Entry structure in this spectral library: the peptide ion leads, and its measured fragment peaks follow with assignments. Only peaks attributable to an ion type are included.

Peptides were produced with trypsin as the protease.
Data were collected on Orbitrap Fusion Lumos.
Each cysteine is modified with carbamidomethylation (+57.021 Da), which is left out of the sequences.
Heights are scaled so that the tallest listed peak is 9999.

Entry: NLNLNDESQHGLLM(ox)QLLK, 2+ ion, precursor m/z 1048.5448
101.070=515 (immonium Q)
110.071=675 (immonium H)
129.102=1432 (y1-H2O)
130.086=718 (y1-NH3)
147.113=2179 (y1)
200.139=7021 (a2)
211.107=1065 (b2-NH3)
228.134=9999 (b2)
260.196=2213 (y2)
276.101=1020 (internal-M(ox)Q)
325.149=1304 (b3-NH3)
342.176=5058 (b3)
373.280=1680 (y3)
389.185=1080 (internal-LM(ox)Q)
455.262=1153 (b4)
457.204=506 (internal-NLND)
501.339=1021 (y4)
584.378=1065 (y5-CH4SO)
648.378=759 (y5)
697.459=885 (y6-CH4SO)
761.455=782 (y6)
810.548=512 (y7-CH4SO)
867.565=3169 (y8-CH4SO)
931.558=2634 (y8)
1004.630=2480 (y9-CH4SO)
1068.628=2044 (y9)
1219.716=1666 (y11-CH4SO)
1335.630=1230 (b12)
1348.765=564 (y12-CH4SO)
P(correct): 0.99

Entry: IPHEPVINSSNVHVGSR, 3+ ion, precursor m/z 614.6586
110.071=3608 (immonium H)
169.133=2438 (internal-PV-CO)
175.119=746 (y1)
183.149=878 (a2)
197.128=2507 (internal-PV)
202.082=436 (internal-NS)
207.124=500 (internal-PH-CO)
211.143=641 (b2)
235.119=5048 (internal-PH)
239.114=2236 (internal-HE-CO)
249.098=1621 (internal-HE-H2O)
267.108=5722 (internal-HE)
310.211=824 (internal-PVI)
319.172=3540 (y3)
330.192=780 (b3-H2O)
348.202=1454 (b3)
364.161=2021 (internal-PHE)
418.240=3713 (y4)
424.256=525 (internal-PVIN)
463.230=1048 (y9-NH3^2+)
477.245=1780 (b4)
538.275=533 (y5-NH3)
555.299=8983 (y5)
560.283=807 (internal-PHEPV)
654.368=2408 (y6)
673.365=1922 (b6)
747.888=442 (y14^2+)
768.411=3076 (y7)
786.447=484 (b7)
855.440=4074 (y8)
942.473=4594 (y9)
1039.496=1488 (y10-NH3)
1056.516=7831 (y10)
1169.598=6513 (y11)
1188.594=740 (b11)
1268.668=1410 (y12)
1348.700=1859 (y13-NH3)
1365.719=9999 (y13)
1476.752=1736 (y14-H2O)
1614.807=881 (y15-NH3)
1631.821=5102 (y15)
1711.852=1112 (y16-NH3)
1728.879=3955 (y16)
P(correct): 0.99

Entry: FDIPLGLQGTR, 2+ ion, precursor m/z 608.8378
120.081=463 (immonium F)
175.118=136 (y1)
183.149=875 (internal-IP-CO)
211.144=387 (internal-IP)
235.107=546 (a2)
263.102=1706 (b2)
268.165=200 (internal-PLG)
333.187=224 (y3)
376.186=106 (b3)
381.248=103 (internal-IPLG)
461.245=462 (y4)
473.239=132 (b4)
509.304=102 (internal-PLGLQ)
574.331=266 (y5)
631.351=2634 (y6)
744.435=1598 (y7)
823.481=129 (y8-H2O)
824.461=285 (y8-NH3)
841.487=9999 (y8)
954.574=579 (y9)
1069.599=185 (y10)
P(correct): 0.99